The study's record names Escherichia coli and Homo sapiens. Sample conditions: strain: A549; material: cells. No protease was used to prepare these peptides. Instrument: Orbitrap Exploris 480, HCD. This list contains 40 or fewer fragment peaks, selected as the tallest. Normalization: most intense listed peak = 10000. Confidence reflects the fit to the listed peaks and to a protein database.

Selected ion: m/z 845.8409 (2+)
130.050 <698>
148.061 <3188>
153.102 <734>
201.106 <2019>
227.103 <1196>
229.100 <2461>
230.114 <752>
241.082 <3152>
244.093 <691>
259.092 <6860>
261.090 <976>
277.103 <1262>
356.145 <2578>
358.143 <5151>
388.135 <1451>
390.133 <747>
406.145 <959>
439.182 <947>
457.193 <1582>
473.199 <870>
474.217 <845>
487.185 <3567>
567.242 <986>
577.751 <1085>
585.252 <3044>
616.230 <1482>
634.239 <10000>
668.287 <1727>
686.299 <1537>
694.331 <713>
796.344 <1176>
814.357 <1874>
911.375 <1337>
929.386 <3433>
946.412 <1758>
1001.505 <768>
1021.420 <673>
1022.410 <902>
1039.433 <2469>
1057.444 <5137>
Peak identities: y(1) = 148.061, y(2) = 277.103, y(3) = 406.145, y(5) = 634.239, b(2) = 227.103, b(3) = 356.145, b(4) = 457.193, b(5) = 585.252, b(6) = 686.299, b(7) = 814.357, b(8) = 929.386, b(9) = 1057.444, y(1)-18 = 130.050, y(2)-18 = 259.092, y(3)-18 = 388.135, y(5)-18 = 616.230, b(4)-18 = 439.182, b(5)-18 = 567.242, b(6)-18 = 668.287, b(7)-18 = 796.344, b(8)-18 = 911.375, b(9)-18 = 1039.433, internal PM-28 = 201.106, internal PM = 229.100, internal TQ = 230.114, internal QD = 244.093, internal ME = 261.090, internal PME = 358.143, internal MEE = 390.133, internal QTQD = 473.199, internal PMEE = 487.185
Ranking:
- PEETQTQDQPMEEE - 99%
Modifications: none
Calculated monoisotopic mass: 1689.6676 Da
Precursor mass error: -0.2 ppm
Share of listed intensity explained: 87%
Bonds covered: 11 of 13
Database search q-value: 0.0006